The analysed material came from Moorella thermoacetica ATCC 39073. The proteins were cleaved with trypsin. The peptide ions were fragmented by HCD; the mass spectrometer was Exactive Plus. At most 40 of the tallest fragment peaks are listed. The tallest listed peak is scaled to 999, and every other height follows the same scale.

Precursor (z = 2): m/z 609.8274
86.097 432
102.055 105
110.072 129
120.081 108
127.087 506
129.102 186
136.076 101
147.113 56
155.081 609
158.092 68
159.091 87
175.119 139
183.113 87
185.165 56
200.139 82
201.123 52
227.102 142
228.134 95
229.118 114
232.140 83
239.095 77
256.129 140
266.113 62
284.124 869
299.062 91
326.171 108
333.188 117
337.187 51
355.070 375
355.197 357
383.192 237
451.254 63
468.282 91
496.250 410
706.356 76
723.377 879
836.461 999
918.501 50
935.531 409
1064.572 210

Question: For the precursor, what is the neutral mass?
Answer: From (m/z − 1.00728) × 2 we get 1217.640 Da.

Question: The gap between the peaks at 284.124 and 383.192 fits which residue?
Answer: Taking the difference yields 99.068, in agreement with valine (V), residue mass 99.068.

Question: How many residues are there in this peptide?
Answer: A total of 11 residues.

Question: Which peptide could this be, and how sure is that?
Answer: GPEVINIYTGR 0.99

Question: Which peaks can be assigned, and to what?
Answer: {"836.461": "y7", "723.377": "y6", "284.124": "b3", "155.081": "b2", "127.087": "a2", "86.097": "imm. L/I", "496.250": "y4", "935.531": "y8", "355.197": "a4", "383.192": "b4", "1064.572": "y9", "227.102": "int. PE", "256.129": "a3", "175.119": "y1", "333.188": "y3", "229.118": "int. EV", "326.171": "int. PEV", "102.055": "imm. E", "136.076": "imm. Y", "228.134": "int. IN", "232.140": "y2", "200.139": "int. IN-CO", "706.356": "y6-NH3", "158.092": "y1-NH3", "266.113": "b3-H2O", "201.123": "int. EV-CO", "918.501": "y8-NH3"}